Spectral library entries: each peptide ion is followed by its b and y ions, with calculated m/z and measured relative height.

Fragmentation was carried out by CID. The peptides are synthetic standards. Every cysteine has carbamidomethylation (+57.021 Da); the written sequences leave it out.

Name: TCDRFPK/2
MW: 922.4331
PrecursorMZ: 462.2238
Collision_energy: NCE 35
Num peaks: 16
147.113 284 y1
244.166 348 y2
262.086 228 b2
267.110 37 b4^2
274.171 74 y4^2
340.645 239 b5^2
377.113 951 b3
389.171 765 b6^2
391.234 412 y3
411.700 645 y6^2
533.214 425 b4
547.335 999 y4
662.362 771 y5
680.282 832 b5
777.335 231 b6
822.393 76 y6

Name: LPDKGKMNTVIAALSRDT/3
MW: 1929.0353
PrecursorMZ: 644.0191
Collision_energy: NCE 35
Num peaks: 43
211.144 29 b2
235.092 21 y2
239.616 6 y4^2
256.147 15 b5^2
296.158 6 y5^2
320.195 4 b6^2
326.171 41 b3
367.196 16 y7^2
391.194 111 y3
423.738 38 y8^2
454.266 78 b4
473.272 34 y9^2
478.226 364 y4
493.260 69 b9^2
511.287 61 b5
542.795 999 b10^2
591.310 562 y5
599.337 902 b11^2
634.855 681 b12^2
639.382 4 b6
662.347 599 y6
670.374 467 b13^2
710.385 30 y13^2
726.916 575 b14^2
733.384 750 y7
738.896 75 y14^2
770.423 247 b7
770.432 247 b15^2
802.943 108 y15^2
846.468 671 y8
848.482 308 b16^2
860.457 132 y16^2
884.466 46 b8
905.996 276 b17^2
908.983 83 y17^2
945.536 65 y9
985.514 53 b9
1046.584 26 y10
1084.582 71 b10
1160.627 3 y11
1197.666 6 b11
1268.703 7 b12
1291.667 3 y12

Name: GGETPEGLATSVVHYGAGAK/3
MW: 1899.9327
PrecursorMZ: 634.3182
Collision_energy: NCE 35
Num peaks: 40
202.119 2 y5^2
218.150 1 y2
244.093 21 b3
275.171 3 y3
345.140 92 b4
346.208 19 y4
352.180 16 y7^2
401.714 16 y8^2
403.230 13 y5
442.193 10 b5
451.248 10 y9^2
494.764 16 y10^2
545.288 26 y11^2
566.293 18 y6
571.236 18 b6
580.807 43 y12^2
628.257 49 b7
637.349 2 y13^2
665.859 69 y14^2
668.331 13 b14^2
703.352 44 y7
730.381 57 y15^2
741.341 21 b8
749.862 43 b15^2
778.907 999 y16^2
802.421 33 y8
812.378 26 b9
829.431 212 y17^2
842.402 22 b18^2
877.921 14 b19^2
893.952 38 y18^2
901.489 9 y9
913.426 6 b10
922.463 4 y19^2
988.521 3 y10
1000.458 10 b11
1089.569 3 y11
1099.527 5 b12
1160.606 2 y12
1459.754 1 y15

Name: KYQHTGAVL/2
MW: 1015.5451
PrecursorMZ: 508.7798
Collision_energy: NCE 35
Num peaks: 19
231.170 44 y2
279.145 1 b4^2
292.166 11 b2
302.207 3 y3
358.180 8 b6^2
359.229 6 y4
363.201 1 y7^2
393.698 211 b7^2
420.224 71 b3
443.233 999 b8^2
460.277 25 y5
557.283 57 b4
597.336 42 y6
658.331 30 b5
715.352 8 b6
725.394 10 y7
786.389 86 b7
885.458 32 b8
888.457 60 y8

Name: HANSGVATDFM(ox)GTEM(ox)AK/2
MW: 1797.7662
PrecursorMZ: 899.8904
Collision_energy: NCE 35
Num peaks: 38
323.146 72 b3
365.185 91 y3
369.680 14 b8^2
410.178 54 b4
467.200 42 b5
494.228 56 y4
531.218 51 y9^2
566.268 668 b6
574.245 24 b11^2
595.276 47 y5
617.260 14 y11^2
637.305 413 b7
652.297 251 y6
653.280 88 b13^2
666.794 49 y12^2
695.305 29 y13^2
738.353 238 b8
795.842 113 y15^2
799.332 164 y7
826.838 96 b16^2
831.361 137 y16^2
853.380 999 b9
946.401 613 y8
1000.448 161 b10
1061.428 323 y9
1147.484 132 b11
1162.475 387 y10
1204.505 80 b12
1233.513 759 y11
1305.553 23 b13
1332.581 121 y12
1389.603 136 y13
1434.595 132 b14
1476.635 162 y14
1581.631 88 b15
1590.677 438 y15
1652.668 57 b16
1661.715 32 y16

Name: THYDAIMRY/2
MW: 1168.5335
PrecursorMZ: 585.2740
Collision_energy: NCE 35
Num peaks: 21
182.081 5 y1
239.114 435 b2
259.106 1 b4^2
327.176 1 y5^2
338.182 55 y2
351.166 1 b6^2
402.177 205 b3
466.221 2 y7^2
469.223 103 y3
494.737 334 b8^2
517.204 82 b4
534.750 310 y8^2
582.307 1 y4
588.241 5 b5
653.344 185 y5
701.325 58 b6
768.371 376 y6
832.366 26 b7
931.434 999 y7
988.467 8 b8
1068.493 1 y8